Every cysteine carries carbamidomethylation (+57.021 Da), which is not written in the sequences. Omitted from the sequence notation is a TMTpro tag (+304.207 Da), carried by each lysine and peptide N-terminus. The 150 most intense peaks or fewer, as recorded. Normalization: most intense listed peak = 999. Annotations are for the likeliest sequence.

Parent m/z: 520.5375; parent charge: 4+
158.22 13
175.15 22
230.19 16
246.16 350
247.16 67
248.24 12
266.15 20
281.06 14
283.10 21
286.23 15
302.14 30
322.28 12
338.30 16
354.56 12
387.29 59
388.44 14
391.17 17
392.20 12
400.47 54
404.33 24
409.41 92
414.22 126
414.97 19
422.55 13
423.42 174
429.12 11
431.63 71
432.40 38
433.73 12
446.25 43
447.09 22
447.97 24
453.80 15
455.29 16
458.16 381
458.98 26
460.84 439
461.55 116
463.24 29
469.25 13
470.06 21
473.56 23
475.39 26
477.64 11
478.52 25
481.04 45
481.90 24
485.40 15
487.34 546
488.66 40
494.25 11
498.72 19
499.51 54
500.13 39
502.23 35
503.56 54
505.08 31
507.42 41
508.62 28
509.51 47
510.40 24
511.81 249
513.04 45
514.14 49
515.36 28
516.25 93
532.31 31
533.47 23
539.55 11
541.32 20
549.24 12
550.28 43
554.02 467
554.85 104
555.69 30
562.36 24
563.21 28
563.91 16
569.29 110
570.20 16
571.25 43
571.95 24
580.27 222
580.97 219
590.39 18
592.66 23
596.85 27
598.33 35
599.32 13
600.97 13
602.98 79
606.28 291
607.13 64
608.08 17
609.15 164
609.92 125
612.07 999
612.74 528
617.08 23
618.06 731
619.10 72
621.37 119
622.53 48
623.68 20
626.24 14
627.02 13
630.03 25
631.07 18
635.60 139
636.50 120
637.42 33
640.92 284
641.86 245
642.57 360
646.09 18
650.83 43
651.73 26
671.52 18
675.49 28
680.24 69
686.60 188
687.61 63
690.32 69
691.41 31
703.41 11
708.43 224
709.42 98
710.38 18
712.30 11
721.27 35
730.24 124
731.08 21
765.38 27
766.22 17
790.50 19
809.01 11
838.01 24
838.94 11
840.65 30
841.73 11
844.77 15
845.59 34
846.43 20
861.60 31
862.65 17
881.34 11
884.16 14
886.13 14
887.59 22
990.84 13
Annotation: 175.15: y_1, 246.16: y_2, 423.42: b_6²⁺, 458.16: y_9³⁺, 460.84: y_5²⁺, 463.24: b_2, 487.34: b_7²⁺ or y_10³⁺, 516.25: precursor-H2O⁴⁺, 550.28: b_3, 554.02: y_7²⁺, 569.29: b_11³⁺, 580.27: b_9²⁺, 612.07: b_12³⁺, 618.06: y_8²⁺, 621.37: b_4, 622.53: b_4 isotope, 686.60: y_9²⁺, 708.43: b_5, 709.42: b_5 isotope, 730.24: y_10²⁺, 845.59: b_6, 846.43: b_6 isotope
First choice: SASASHQADIKEAR
Certainty: 99%
PTMs: only the fixed ones | Elemental formula: C75[13C]14H149N23[15N]4O29 | Monoisotopic mass: 2078.1366 Da | Backbone bonds with an ion: 10 of 13 | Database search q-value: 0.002 | Stretches of unproven order: S1-A2, A8-D9, I10-K11

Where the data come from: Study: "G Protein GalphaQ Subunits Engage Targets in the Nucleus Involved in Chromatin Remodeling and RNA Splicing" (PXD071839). The specimen is from Homo sapiens. Experimental condition: strain: HEK293A; material: cells; extract: streptavidin pulldown of biotinylated proteins; multiplexed conditions: Galphaq(Q209L)-TurboID, Galphaq(wild type)-TurboID, TurboID-CaaX control. Cleavage enzyme: trypsin. Data were collected with CID fragmentation on Orbitrap Fusion. Expect fragment mass errors of up to 0.5 m/z.